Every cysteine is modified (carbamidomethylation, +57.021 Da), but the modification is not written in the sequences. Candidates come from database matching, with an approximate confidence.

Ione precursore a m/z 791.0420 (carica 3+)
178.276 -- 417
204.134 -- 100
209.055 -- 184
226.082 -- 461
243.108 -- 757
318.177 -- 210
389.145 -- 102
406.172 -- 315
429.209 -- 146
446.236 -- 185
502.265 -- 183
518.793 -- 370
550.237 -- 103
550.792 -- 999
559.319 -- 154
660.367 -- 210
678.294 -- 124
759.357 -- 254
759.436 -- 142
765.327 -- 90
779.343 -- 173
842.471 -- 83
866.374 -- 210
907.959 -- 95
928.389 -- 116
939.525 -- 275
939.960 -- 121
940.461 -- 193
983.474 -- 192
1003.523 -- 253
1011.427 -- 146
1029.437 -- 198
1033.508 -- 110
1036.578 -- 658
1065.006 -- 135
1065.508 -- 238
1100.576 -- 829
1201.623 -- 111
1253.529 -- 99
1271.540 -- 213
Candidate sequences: {"NQYSPNSHNQTPPM[+15.9949]VTIQNGK": 0.99}
Theoretical neutral mass: 2370.1023 Da | Measured neutral mass: 2370.104 Da | Residues the ladder does not order: N1-Q2, P5-H8, N9-Q10, P13-M14, G20-K21
Peaks accounted for:
178.276 -- 417 [none]
204.134 -- 100 [y2]
209.055 -- 184 [none]
226.082 -- 461 [b2-17]
243.108 -- 757 [b2]
318.177 -- 210 [y3]
389.145 -- 102 [b3-17]
406.172 -- 315 [b3]
429.209 -- 146 [y4-17]
446.236 -- 185 [y4]
502.265 -- 183 [y9^2+]
518.793 -- 370 [y10-64^2+]
550.237 -- 103 [internal-PNSHN]
550.792 -- 999 [y10^2+]
559.319 -- 154 [y5]
660.367 -- 210 [y6]
678.294 -- 124 [internal-PNSHNQ]
759.357 -- 254 [none]
759.436 -- 142 [y7]
765.327 -- 90 [none]
779.343 -- 173 [none]
842.471 -- 83 [y8-64]
866.374 -- 210 [none]
907.959 -- 95 [y17-64^2+]
928.389 -- 116 [b8]
939.525 -- 275 [y9-64]
939.960 -- 121 [y17^2+]
940.461 -- 193 [y17^2+ M+1]
983.474 -- 192 [y18^2+]
1003.523 -- 253 [y9]
1011.427 -- 146 [none]
1029.437 -- 198 [none]
1033.508 -- 110 [none]
1036.578 -- 658 [y10-64]
1065.006 -- 135 [y19^2+]
1065.508 -- 238 [y19^2+ M+1]
1100.576 -- 829 [y10]
1201.623 -- 111 [y11]
1253.529 -- 99 [b11-18]
1271.540 -- 213 [b11]

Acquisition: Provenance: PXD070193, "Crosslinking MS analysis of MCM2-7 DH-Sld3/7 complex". Sample from Saccharomyces cerevisiae. Experimental condition: run type: fraction series; material: purified MCM2-7 double hexamer-Sld3/Sld7 protein complex; treatment: BS3 crosslinking; dose: 5 mM BS3; extract: tryptic peptides, size exclusion enriched crosslinked peptides; fraction: SEC fraction 10. The protease used was trypsin. Measurements were performed with Orbitrap Fusion Lumos as the instrument.